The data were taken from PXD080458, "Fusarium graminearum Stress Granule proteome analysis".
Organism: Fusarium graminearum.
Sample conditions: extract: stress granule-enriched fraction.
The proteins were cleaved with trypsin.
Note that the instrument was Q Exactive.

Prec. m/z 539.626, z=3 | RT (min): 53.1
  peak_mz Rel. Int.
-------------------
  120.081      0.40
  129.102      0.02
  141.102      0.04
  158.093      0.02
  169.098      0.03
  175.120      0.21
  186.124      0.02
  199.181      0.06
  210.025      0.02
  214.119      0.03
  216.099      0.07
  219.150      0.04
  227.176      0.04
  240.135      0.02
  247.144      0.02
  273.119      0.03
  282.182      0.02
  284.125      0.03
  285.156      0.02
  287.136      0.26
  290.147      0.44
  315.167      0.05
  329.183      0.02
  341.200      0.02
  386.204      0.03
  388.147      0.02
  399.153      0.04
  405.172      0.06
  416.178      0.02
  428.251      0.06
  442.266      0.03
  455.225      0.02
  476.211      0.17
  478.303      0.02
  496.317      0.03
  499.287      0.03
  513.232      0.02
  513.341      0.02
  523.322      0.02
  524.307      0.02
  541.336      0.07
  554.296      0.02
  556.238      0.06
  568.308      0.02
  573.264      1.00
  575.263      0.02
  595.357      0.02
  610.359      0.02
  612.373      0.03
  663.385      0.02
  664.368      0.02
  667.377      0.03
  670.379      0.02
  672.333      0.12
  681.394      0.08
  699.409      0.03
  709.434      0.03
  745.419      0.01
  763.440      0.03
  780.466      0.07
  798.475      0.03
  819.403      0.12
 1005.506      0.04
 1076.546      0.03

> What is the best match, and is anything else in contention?
ILTNVASVFVPADDR
ID confidence: very strong

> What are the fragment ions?
imm. F = 120.081, internal-PA-CO = 141.102, y1-NH3 = 158.093, internal-PA = 169.098, y1 = 175.120, internal-NV-CO = 186.124, a2 = 199.181, internal-NV = 214.119, internal-TN = 216.099, internal-VF-CO = 219.150, b2 = 227.176, internal-VF = 247.144, y2-NH3 = 273.119, internal-PAD = 284.125, internal-NVA = 285.156, y5^2+ = 287.136, y2 = 290.147, internal-TNV = 315.167, internal-LTN = 329.183, internal-TNVA = 386.204, y3-NH3 = 388.147, internal-PADD = 399.153, y3 = 405.172, internal-LTNV = 428.251, b4 = 442.266, y4 = 476.211, a5 = 513.341, b5-H2O = 523.322, b5-NH3 = 524.307, b5 = 541.336, y5-NH3 = 556.238, y5 = 573.264, b6 = 612.373, y6 = 672.333, b7-H2O = 681.394, b7 = 699.409, b8-H2O = 780.466, b8 = 798.475, y7 = 819.403, y9 = 1005.506, y10 = 1076.546

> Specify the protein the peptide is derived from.
Uncharacterized protein (FUG_LOCUS509644, A0A4E9EKB3, Gibberella zeae), residues 193 to 207; it is shared, with other genes numbering 3.

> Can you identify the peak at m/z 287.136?
The signal at m/z 287.136 corresponds to y5^2+, namely the last 5 residues (PADDR), charge 2+.

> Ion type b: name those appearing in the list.
b2, b4, b5, b6, b7 and b8.